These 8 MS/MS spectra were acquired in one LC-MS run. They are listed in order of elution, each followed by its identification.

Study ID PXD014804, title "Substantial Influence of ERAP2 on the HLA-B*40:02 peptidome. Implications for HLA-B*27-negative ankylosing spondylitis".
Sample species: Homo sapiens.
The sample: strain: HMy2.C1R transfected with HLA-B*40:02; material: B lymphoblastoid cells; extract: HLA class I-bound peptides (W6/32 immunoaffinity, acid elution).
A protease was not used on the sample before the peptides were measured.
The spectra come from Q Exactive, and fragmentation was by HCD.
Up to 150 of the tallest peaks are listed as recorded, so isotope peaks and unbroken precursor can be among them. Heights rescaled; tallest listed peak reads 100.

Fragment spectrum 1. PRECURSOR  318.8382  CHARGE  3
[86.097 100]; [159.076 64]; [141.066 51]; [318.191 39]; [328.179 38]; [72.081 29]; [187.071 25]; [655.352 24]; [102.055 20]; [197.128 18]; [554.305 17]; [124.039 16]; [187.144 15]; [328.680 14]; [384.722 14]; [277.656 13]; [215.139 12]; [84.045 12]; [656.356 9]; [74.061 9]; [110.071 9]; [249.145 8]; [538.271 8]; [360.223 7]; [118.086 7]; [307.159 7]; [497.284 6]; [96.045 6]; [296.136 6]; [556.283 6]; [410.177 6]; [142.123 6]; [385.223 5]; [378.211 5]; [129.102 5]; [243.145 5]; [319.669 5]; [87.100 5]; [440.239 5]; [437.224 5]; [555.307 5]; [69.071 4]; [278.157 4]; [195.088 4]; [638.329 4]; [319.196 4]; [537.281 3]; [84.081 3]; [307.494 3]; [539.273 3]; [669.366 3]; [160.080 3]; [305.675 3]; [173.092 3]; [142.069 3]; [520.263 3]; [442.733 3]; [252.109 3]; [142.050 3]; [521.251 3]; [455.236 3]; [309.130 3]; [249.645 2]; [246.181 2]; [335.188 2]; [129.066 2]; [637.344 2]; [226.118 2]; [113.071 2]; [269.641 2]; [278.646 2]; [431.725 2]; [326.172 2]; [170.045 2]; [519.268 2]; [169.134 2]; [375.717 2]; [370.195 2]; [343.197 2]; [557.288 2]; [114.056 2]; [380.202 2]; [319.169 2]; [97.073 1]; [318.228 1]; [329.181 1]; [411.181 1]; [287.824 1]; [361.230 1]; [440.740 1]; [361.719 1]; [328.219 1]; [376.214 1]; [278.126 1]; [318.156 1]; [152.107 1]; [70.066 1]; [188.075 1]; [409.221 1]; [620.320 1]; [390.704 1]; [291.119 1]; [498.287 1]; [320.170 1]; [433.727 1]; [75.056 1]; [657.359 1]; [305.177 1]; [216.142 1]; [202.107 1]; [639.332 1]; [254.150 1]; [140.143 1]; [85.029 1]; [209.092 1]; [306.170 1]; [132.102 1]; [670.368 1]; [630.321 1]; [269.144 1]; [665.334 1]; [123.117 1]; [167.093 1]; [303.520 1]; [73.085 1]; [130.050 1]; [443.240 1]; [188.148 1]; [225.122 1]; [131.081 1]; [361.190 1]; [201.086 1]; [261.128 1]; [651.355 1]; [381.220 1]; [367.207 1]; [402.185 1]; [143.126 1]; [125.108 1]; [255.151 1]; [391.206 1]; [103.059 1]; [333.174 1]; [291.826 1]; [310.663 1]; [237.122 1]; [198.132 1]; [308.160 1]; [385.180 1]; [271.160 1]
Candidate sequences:
- GEITGHNKV: 99%
Mods: none
Precursor neutral mass: 953.493 Da
Peaks accounted for: 86.097: L/I immonium, 159.076: a2, 328.179: y6++, 72.081: V immonium, 187.071: b2, 655.352: y6, 102.055: E immonium, 197.128: int. IT-H2O, 554.305: y5, 187.144: int. IT-CO, 328.680: y6++ 13C, 384.722: y7++, 277.656: y5++, 215.139: int. IT, 84.045: E-H2O immonium, 656.356: y6 13C, 74.061: T immonium, 110.071: H immonium, 249.145: y4++, 360.223: y3, 118.086: y1, 497.284: y4, 296.136: int. TGH, 410.177: int. TGHN, 385.223: y7++ 13C, 243.145: int. NK, 87.100: L/I immonium 13C, 440.239: y8-H2O++, 437.224: int. GHNK, 555.307: y5 13C, 278.157: y5++ 13C, 195.088: int. GH, 638.329: y6-NH3, 537.281: y5-NH3, 84.081: K-NH3 immonium, 160.080: a2 13C, 252.109: int. HN, 309.130: int. GHN, 249.645: y4++ 13C, 246.181: y2, 637.344: y6-H2O, 375.717: y7-H2O++, 343.197: y3-NH3, 380.202: int. HNK, 329.181: y6++ 13C2, 411.181: int. TGHN 13C, 361.230: y3 13C, 440.740: y8-H2O++ 13C, 278.126: int. TGH-H2O, 188.075: b2 13C, 409.221: int. ITGH, 498.287: y4 13C, 657.359: y6 13C2, 216.142: int. IT 13C, 639.332: y6-NH3 13C, 269.144: y5-NH3++, 167.093: int. GH-CO, 73.085: V immonium 13C, 188.148: int. IT-CO 13C, 103.059: E immonium 13C, 198.132: int. IT-H2O 13C

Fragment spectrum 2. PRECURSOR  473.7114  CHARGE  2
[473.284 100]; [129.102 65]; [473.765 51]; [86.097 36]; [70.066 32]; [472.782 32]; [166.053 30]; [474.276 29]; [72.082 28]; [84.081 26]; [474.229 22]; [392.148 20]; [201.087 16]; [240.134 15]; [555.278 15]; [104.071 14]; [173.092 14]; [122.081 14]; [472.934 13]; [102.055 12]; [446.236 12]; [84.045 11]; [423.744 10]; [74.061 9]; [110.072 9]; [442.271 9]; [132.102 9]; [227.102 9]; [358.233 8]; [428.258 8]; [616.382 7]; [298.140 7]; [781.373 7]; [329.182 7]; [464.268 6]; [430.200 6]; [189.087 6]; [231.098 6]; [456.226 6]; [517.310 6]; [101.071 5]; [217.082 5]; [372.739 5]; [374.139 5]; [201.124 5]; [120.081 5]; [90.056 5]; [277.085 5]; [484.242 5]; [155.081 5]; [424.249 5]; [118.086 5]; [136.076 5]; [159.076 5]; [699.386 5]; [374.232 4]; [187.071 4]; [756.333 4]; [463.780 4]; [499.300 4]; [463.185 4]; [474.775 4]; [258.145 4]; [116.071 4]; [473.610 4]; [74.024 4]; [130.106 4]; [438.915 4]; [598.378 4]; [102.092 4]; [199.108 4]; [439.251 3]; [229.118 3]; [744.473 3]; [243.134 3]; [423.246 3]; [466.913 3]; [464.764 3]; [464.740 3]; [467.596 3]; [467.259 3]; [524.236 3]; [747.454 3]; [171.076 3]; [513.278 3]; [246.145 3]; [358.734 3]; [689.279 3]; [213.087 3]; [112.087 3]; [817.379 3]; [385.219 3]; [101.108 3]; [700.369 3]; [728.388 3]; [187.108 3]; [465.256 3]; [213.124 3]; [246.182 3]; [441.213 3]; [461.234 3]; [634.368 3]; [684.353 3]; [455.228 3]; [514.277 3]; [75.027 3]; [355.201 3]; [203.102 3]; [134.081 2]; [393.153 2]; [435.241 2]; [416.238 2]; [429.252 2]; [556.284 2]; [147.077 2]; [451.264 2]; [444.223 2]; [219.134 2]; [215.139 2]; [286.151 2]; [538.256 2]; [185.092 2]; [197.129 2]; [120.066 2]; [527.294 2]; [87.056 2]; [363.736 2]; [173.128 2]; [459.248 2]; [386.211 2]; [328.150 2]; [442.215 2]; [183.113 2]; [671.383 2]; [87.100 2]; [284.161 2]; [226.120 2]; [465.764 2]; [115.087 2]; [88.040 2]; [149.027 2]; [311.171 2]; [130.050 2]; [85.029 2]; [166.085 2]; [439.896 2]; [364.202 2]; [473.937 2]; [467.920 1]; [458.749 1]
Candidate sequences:
- KEPEAPEM[+15.9949]: 99%
Mods: oxidation on M8
Precursor neutral mass: 945.408 Da
Peaks accounted for: 70.066: P immonium, 166.053: y1, 84.081: K-NH3 immonium, 392.148: y3, 240.134: b2-H2O, 555.278: b5, 102.055: E immonium, 84.045: E-H2O immonium, 298.140: int. PEA, 781.373: b7, 231.098: y2-CH4SO, 374.139: y3-H2O, 277.085: y2-H2O, 484.242: b4, 463.185: y4, 258.145: b2, 524.236: int. PEAPE, 689.279: y6, 101.108: a1, 355.201: b3, 393.153: y3 13C, 556.284: b5 13C, 538.256: b5-NH3, 328.150: y3-CH4SO

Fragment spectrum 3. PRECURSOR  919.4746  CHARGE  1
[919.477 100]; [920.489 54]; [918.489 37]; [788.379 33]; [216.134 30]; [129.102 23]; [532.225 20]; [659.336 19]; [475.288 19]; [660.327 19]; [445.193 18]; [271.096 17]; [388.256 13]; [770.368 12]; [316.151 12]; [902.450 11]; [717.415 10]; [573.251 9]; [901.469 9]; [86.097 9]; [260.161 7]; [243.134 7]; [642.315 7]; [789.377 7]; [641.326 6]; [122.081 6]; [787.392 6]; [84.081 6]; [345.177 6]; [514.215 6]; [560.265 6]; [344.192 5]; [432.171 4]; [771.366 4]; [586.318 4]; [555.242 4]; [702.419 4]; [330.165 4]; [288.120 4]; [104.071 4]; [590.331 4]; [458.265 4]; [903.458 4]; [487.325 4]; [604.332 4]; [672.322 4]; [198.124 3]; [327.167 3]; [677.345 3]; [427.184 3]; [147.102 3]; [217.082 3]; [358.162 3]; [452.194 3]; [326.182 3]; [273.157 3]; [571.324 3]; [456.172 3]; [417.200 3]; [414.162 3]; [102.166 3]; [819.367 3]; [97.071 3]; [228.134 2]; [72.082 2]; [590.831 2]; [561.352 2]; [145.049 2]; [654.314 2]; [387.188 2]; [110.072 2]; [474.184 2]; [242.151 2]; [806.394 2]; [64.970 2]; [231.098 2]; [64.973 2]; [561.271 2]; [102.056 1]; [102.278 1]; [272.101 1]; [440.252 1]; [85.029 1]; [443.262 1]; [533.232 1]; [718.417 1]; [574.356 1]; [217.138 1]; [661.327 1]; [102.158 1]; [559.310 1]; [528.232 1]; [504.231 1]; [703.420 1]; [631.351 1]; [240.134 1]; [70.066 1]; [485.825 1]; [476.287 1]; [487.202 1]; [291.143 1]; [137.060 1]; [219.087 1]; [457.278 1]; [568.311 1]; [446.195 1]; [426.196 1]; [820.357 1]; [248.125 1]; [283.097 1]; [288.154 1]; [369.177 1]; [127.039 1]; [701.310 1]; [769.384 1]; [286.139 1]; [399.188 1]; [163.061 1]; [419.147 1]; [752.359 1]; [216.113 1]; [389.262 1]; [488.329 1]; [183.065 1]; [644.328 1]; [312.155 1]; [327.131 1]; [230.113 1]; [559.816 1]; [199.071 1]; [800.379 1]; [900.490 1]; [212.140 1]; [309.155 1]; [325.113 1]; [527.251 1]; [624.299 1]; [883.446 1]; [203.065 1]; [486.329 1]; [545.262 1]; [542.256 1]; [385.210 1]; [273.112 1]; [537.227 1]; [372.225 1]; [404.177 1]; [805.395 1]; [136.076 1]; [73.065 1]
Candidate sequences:
- SDLESKQL: 99%
Mods: none
Precursor neutral mass: 918.467 Da
Peaks accounted for: 919.477: p, 788.379: b7, 216.134: int. SK, 532.225: b5, 475.288: y4, 660.327: b6, 445.193: b4, 388.256: y3, 770.368: b7-H2O, 316.151: b3, 902.450: p-NH3, 717.415: y6, 901.469: p-H2O, 86.097: L/I immonium, 260.161: y2, 243.134: int. LE, 642.315: b6-H2O, 789.377: b7 13C, 84.081: K-NH3 immonium, 345.177: int. ESK, 514.215: b5-H2O, 344.192: int. SKQ, 771.366: b7-H2O 13C, 586.318: y5-H2O, 330.165: int. LES, 458.265: y4-NH3, 903.458: p-NH3 13C, 604.332: y5, 198.124: int. SK-H2O, 327.167: int. ESK-H2O, 427.184: b4-H2O, 217.082: int. ES, 358.162: int. DLE, 326.182: int. SKQ-H2O, 417.200: a4, 242.151: y2-H2O, 102.056: E immonium, 533.232: b5 13C, 718.417: y6 13C, 217.138: int. SK 13C, 661.327: b6 13C, 504.231: a5, 476.287: y4 13C, 457.278: y4-H2O, 446.195: b4 13C, 288.154: a3, 389.262: y3 13C, 312.155: int. LES-H2O, 199.071: int. ES-H2O, 203.065: b2

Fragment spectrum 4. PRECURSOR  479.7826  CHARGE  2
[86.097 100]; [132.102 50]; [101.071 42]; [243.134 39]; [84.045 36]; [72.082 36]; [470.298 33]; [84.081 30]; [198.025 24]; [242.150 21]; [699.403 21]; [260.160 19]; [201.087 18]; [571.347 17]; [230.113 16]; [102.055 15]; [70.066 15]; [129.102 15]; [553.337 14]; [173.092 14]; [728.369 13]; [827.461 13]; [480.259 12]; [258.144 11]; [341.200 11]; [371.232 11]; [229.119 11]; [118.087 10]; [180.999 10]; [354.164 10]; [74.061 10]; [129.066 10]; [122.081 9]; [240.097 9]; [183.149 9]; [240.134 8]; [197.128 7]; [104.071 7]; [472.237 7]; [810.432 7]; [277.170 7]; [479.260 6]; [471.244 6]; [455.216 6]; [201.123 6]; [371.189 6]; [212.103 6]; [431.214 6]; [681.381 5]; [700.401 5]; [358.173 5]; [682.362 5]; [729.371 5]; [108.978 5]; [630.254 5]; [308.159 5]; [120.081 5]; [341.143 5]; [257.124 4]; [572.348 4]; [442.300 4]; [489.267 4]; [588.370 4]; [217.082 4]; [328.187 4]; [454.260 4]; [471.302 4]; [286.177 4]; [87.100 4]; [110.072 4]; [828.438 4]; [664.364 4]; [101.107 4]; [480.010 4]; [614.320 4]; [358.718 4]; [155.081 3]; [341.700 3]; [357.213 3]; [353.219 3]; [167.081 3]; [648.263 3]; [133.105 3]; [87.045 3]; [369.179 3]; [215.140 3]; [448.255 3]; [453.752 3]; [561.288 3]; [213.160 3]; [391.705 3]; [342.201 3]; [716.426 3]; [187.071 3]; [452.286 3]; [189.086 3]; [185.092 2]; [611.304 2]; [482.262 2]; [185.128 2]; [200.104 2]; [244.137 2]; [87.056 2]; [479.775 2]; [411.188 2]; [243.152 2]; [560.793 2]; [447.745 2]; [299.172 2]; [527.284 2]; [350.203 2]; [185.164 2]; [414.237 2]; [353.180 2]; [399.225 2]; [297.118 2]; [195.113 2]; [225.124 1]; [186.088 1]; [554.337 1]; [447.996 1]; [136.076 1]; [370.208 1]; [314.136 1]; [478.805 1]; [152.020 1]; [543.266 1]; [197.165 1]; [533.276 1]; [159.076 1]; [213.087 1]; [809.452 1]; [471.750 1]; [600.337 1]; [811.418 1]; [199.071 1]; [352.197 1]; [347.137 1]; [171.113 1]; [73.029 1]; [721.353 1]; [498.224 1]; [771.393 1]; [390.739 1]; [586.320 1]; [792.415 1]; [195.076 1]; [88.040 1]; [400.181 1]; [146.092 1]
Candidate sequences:
- KELVTQQL: 99%
Mods: none
Precursor neutral mass: 957.551 Da
Peaks accounted for: 86.097: L/I immonium, 132.102: y1, 101.071: Q immonium, 243.134: y2-NH3, 84.045: E-H2O immonium, 72.082: V immonium, 470.298: b4, 84.081: K-NH3 immonium, 242.150: y2-H2O, 699.403: b6, 260.160: y2, 571.347: b5, 230.113: int. TQ, 102.055: E immonium, 553.337: b5-H2O, 827.461: b7, 258.144: b2, 341.200: b6-H2O++, 371.232: b3, 74.061: T immonium, 240.134: b2-H2O, 472.237: y4-NH3, 810.432: b7-NH3, 277.170: b5-H2O++, 201.123: int. VT, 371.189: y3-NH3, 212.103: int. TQ-H2O, 700.401: b6 13C, 358.173: int. TQQ, 257.124: int. QQ, 572.348: b5 13C, 442.300: a4, 489.267: y4, 471.302: b4 13C, 286.177: b5++, 87.100: L/I immonium 13C, 101.107: a1, 341.700: b6-H2O++ 13C, 353.219: b3-H2O, 133.105: y1 13C, 213.160: int. LV, 342.201: int. ELV, 452.286: b4-H2O, 244.137: y2-NH3 13C, 243.152: y2-H2O 13C, 350.203: b6++, 185.164: int. LV-CO, 414.237: b7++, 554.337: b5-H2O 13C, 370.208: y3-H2O, 809.452: b7-H2O

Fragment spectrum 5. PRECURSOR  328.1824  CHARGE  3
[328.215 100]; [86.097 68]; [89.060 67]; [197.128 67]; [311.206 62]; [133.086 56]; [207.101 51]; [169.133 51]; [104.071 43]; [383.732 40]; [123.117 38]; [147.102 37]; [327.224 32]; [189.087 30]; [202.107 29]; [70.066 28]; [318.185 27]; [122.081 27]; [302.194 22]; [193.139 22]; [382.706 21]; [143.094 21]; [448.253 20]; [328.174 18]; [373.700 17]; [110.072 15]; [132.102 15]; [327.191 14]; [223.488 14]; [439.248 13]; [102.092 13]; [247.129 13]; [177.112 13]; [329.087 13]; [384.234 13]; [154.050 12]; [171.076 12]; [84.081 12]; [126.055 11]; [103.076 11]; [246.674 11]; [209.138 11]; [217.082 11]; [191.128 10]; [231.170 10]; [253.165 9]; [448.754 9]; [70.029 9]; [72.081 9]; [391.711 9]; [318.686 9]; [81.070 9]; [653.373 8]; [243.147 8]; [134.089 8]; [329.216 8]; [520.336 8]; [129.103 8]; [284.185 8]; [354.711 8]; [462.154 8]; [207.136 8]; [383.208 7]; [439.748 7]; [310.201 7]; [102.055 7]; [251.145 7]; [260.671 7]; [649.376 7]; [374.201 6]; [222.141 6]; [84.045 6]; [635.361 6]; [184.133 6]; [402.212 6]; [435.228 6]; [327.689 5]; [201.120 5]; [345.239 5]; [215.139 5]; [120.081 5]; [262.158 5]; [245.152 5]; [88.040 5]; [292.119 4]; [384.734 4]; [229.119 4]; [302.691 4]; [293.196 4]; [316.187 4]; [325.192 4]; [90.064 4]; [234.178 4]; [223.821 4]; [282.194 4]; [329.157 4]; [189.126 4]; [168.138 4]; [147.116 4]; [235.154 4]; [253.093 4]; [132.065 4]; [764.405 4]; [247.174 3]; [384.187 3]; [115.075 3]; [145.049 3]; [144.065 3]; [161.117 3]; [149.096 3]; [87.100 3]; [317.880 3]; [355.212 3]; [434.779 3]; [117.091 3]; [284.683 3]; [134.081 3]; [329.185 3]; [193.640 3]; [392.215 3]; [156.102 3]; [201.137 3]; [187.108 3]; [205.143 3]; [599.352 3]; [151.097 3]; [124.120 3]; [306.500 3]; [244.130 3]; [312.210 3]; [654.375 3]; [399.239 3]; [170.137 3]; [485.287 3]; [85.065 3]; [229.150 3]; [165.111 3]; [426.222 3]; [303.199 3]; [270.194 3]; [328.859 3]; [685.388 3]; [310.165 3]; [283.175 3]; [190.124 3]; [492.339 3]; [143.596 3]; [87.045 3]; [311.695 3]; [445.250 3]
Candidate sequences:
- SELRIHDL: 99%
Mods: none
Precursor neutral mass: 981.525 Da
Peaks accounted for: 86.097: L/I immonium, 383.732: y6++, 189.087: a2, 318.185: y5-H2O++, 448.253: y7++, 110.072: H immonium, 132.102: y1, 439.248: y7-H2O++, 247.129: y2, 384.234: y6++ 13C, 217.082: b2, 448.754: y7++ 13C, 318.686: y5-H2O++ 13C, 653.373: y5, 439.748: y7-H2O++ 13C, 102.055: E immonium, 84.045: E-H2O immonium, 635.361: y5-H2O, 88.040: D immonium, 384.734: y6++ 13C2, 229.119: y2-H2O, 384.187: y3, 87.100: L/I immonium 13C, 599.352: b5, 654.375: y5 13C, 426.222: b7++

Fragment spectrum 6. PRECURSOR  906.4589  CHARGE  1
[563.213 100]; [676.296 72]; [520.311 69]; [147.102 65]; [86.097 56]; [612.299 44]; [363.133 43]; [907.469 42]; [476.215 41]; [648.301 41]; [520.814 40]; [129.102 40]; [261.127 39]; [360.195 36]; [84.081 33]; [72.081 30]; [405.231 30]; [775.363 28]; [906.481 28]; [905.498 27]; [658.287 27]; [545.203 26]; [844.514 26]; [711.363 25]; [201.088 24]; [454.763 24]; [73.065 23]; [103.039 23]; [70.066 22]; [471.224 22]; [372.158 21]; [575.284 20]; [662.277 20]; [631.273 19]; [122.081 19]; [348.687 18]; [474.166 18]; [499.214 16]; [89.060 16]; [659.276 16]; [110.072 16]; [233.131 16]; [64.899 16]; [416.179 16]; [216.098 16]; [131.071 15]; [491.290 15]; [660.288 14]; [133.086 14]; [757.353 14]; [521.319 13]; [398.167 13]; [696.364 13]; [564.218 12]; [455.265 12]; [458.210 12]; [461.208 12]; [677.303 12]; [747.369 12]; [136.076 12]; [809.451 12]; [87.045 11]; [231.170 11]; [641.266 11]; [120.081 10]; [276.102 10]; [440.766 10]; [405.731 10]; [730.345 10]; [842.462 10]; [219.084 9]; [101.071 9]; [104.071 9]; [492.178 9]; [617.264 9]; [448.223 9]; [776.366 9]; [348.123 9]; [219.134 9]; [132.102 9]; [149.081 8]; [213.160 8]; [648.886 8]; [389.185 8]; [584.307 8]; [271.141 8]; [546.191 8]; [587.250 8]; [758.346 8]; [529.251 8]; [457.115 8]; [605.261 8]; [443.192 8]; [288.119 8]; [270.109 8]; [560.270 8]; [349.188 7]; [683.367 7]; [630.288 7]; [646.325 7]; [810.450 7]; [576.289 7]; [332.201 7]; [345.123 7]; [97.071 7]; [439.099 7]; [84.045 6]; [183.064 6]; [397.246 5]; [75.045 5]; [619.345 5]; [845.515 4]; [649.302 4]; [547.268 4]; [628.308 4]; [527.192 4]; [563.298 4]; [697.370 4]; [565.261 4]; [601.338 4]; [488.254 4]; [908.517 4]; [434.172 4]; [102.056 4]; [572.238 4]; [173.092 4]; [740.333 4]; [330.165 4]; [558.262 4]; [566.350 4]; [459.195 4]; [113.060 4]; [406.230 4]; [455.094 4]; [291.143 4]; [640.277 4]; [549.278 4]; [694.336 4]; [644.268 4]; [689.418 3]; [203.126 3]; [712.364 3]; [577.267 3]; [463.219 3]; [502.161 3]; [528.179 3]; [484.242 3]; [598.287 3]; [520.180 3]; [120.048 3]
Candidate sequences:
- AESQM[+15.9949]IVL: 99%
Mods: oxidation on M5
Precursor neutral mass: 905.452 Da
Peaks accounted for: 563.213: b5, 676.296: b6, 86.097: L/I immonium, 612.299: b6-CH4SO, 363.133: int. SQM[+15.9949], 476.215: int. SQM[+15.9949]I, 648.301: a6, 360.195: int. M[+15.9949]IV, 72.081: V immonium, 775.363: b7, 658.287: b6-H2O, 545.203: b5-H2O, 711.363: b7-CH4SO, 201.088: b2, 499.214: b5-CH4SO, 659.276: b6-NH3, 416.179: b4, 491.290: y4, 757.353: b7-H2O, 398.167: b4-H2O, 564.218: b5 13C, 677.303: b6 13C, 747.369: a7, 231.170: y2, 842.462: p-CH4SO, 101.071: Q immonium, 492.178: int. ESQM[+15.9949], 776.366: b7 13C, 132.102: y1, 213.160: y2-H2O, 389.185: int. QM[+15.9949]I, 546.191: b5-NH3, 758.346: b7-NH3, 288.119: b3, 345.123: int. SQM[+15.9949]-H2O, 84.045: E-H2O immonium, 619.345: y5, 649.302: a6 13C, 488.254: int. QM[+15.9949]IV, 102.056: E immonium, 173.092: a2, 712.364: b7-CH4SO 13C

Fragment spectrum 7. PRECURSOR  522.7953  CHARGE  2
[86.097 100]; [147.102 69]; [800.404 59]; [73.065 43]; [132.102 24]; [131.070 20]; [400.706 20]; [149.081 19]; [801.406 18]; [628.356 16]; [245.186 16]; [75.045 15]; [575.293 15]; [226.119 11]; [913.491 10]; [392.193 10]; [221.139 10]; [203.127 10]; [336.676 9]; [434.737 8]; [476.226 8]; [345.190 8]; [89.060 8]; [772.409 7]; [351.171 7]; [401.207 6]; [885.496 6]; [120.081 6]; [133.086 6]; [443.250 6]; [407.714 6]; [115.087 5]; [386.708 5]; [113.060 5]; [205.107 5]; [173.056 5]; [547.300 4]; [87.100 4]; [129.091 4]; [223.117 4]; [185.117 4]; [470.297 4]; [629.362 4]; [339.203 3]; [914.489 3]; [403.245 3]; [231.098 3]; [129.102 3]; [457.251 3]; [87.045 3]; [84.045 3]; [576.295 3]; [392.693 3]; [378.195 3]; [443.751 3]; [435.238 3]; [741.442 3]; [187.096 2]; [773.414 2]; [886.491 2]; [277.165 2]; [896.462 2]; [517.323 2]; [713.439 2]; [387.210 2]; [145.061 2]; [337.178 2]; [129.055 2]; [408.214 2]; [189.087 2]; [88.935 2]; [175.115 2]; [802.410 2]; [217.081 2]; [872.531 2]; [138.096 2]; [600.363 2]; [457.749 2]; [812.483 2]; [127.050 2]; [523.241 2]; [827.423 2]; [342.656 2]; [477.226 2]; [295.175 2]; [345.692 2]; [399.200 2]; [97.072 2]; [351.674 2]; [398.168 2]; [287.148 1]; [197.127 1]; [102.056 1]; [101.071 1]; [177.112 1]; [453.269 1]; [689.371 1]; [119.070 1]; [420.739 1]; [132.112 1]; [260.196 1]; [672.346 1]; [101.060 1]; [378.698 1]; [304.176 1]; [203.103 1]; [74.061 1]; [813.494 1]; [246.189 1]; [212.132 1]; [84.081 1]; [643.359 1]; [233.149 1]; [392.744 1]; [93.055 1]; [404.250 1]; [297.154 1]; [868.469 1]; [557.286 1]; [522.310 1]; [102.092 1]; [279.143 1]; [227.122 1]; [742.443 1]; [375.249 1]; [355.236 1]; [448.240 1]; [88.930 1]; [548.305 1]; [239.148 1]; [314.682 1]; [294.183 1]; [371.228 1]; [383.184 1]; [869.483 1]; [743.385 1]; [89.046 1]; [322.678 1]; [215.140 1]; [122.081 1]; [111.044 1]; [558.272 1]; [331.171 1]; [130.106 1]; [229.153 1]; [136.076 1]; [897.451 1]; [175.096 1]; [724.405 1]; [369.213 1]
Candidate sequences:
- GDFRVPQIL: 98%
Mods: none
Precursor neutral mass: 1043.576 Da
Peaks accounted for: 86.097: L/I immonium, 800.404: b7, 132.102: y1, 400.706: b7++, 801.406: b7 13C, 245.186: y2, 575.293: b5, 226.119: int. PQ, 913.491: b8, 392.193: b7-NH3++, 336.676: b6++, 476.226: b4, 772.409: a7, 401.207: b7++ 13C, 885.496: a8, 120.081: F immonium, 173.056: b2, 547.300: a5, 87.100: L/I immonium 13C, 470.297: y4, 339.203: int. PQI, 914.489: b8 13C, 403.245: int. FRV, 457.251: b8++, 84.045: Q-NH3 immonium, 576.295: b5 13C, 392.693: b7-NH3++ 13C, 773.414: a7 13C, 896.462: b8-NH3, 145.061: a2, 337.178: b6++ 13C, 802.410: b7 13C2, 872.531: y7, 457.749: b8++ 13C, 477.226: b4 13C, 197.127: int. VP, 101.071: Q immonium, 453.269: y4-NH3, 672.346: b6, 304.176: int. FR, 246.189: y2 13C, 404.250: int. FRV 13C, 557.286: b5-H2O, 279.143: b5-H2O++, 227.122: int. PQ 13C, 355.236: y3-H2O, 448.240: b8-H2O++, 548.305: a5 13C, 558.272: b5-NH3

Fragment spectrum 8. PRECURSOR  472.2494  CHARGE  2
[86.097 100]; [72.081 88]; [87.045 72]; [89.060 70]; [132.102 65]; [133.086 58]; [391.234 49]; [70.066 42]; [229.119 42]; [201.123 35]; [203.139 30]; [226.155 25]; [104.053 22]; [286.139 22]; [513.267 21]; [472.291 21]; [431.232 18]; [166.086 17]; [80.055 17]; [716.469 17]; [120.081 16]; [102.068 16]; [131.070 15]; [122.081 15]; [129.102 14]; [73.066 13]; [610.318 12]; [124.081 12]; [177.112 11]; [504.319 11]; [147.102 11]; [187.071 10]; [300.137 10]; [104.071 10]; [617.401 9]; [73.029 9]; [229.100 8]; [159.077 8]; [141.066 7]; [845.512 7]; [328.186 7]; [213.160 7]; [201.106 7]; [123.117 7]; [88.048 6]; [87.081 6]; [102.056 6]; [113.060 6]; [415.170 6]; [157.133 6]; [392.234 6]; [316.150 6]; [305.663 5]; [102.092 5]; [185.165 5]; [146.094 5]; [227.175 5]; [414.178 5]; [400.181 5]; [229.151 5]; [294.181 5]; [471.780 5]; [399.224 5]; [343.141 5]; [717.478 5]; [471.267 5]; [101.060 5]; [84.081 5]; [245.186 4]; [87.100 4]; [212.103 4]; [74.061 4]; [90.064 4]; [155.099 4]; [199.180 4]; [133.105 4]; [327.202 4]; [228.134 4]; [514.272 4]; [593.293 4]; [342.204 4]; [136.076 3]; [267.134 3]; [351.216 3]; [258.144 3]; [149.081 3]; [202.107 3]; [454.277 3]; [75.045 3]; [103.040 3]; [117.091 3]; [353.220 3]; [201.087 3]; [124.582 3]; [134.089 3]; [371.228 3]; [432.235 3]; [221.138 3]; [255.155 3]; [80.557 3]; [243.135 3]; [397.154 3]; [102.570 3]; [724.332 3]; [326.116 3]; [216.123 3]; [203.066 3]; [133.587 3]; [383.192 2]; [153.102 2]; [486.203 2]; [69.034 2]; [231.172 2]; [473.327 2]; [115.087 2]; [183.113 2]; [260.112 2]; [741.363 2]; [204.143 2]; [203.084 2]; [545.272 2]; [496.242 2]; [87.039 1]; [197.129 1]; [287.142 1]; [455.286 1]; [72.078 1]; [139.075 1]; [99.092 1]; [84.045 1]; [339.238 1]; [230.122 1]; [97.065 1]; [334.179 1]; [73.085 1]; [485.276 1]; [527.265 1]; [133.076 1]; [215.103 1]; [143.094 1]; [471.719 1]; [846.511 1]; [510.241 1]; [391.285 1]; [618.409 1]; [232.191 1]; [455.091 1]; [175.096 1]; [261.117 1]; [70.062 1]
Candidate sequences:
- ADVINPMAL: 99%
Mods: none
Precursor neutral mass: 942.484 Da
Peaks accounted for: 86.097: L/I immonium, 72.081: V immonium, 132.102: y1, 70.066: P immonium, 203.139: y2, 104.053: M immonium, 286.139: b3, 513.267: b5, 431.232: y4, 610.318: b6, 187.071: b2, 300.137: int. PMA, 159.077: a2, 414.178: int. NPMA, 399.224: b4, 343.141: int. NPM, 133.105: y1 13C, 327.202: int. VIN, 514.272: b5 13C, 593.293: b6-NH3, 258.144: a3, 371.228: a4, 432.235: y4 13C, 724.332: b7-NH3, 741.363: b7, 204.143: y2 13C, 545.272: y5, 496.242: b5-NH3, 287.142: b3 13C, 334.179: y3, 73.085: V immonium 13C
Apparently also in the isolation window: VEVLLPKF [z=2] - 166.086: y1, 229.119: b2, 294.181: y2, 328.186: b3, 391.234: y3, 504.319: y4, 617.401: y5, 716.469: y6, 845.512: y7